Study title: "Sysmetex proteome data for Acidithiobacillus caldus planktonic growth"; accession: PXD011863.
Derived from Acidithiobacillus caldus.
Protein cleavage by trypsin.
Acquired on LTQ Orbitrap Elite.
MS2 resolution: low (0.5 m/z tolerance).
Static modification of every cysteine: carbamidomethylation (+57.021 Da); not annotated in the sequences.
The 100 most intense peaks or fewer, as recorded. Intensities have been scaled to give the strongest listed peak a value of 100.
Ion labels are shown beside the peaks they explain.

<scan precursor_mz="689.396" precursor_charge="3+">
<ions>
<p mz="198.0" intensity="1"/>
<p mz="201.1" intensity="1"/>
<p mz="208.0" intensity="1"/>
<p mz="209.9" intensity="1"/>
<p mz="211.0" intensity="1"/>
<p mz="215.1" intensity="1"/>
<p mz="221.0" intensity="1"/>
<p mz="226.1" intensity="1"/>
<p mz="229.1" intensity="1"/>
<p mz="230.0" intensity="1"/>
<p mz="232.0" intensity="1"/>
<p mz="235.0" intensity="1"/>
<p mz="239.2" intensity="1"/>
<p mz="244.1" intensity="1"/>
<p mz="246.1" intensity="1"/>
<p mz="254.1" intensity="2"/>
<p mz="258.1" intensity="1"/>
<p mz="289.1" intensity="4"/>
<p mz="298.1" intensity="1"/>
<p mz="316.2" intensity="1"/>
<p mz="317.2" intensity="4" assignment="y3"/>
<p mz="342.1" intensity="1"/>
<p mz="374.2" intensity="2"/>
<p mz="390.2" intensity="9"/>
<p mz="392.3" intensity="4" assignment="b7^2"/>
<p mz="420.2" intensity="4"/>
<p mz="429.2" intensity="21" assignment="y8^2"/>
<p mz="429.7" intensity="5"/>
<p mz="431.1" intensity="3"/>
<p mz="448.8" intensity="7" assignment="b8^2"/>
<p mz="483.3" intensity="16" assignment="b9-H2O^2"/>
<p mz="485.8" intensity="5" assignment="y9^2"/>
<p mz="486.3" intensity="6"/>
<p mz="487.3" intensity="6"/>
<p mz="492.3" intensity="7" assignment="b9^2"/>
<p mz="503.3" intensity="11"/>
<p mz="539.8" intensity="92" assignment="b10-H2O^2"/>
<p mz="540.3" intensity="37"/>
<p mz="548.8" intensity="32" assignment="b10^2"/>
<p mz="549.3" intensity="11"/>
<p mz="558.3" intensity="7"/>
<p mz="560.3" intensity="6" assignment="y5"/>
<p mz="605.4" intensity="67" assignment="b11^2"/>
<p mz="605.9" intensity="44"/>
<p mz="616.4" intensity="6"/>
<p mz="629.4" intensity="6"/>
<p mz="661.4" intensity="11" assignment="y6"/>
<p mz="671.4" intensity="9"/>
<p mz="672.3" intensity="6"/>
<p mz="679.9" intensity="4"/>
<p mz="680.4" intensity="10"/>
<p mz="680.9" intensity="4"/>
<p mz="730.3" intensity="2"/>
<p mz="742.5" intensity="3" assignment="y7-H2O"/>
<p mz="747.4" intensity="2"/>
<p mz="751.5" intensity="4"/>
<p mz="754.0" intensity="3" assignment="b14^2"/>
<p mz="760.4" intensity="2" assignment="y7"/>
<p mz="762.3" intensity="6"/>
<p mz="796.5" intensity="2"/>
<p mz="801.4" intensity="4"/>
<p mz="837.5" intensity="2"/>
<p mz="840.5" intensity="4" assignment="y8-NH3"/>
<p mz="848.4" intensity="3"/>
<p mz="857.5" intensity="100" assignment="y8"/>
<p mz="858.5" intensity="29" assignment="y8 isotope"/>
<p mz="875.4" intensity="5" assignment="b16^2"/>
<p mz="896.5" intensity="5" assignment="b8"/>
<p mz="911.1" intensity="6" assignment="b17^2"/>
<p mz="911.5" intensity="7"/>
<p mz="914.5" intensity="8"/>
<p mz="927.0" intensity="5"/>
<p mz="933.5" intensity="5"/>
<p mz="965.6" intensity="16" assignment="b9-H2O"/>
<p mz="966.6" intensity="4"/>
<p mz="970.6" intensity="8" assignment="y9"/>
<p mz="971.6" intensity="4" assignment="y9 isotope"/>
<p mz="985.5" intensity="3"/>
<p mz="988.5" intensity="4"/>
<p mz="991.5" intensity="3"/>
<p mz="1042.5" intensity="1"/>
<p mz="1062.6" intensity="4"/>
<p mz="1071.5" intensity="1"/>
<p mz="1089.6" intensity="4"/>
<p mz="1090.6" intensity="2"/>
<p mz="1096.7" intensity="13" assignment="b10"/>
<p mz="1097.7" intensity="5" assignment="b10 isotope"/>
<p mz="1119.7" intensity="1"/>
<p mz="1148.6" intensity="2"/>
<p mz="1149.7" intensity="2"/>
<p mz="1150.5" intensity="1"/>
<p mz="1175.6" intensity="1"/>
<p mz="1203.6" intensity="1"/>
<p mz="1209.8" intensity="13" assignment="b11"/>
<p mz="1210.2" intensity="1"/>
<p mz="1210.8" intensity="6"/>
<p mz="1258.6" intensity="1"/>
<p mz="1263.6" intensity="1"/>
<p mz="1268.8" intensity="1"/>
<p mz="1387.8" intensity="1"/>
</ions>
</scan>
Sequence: (+43.01)-ATIRNLALSLLPVTENAAR 0.75 or something unlisted 0.25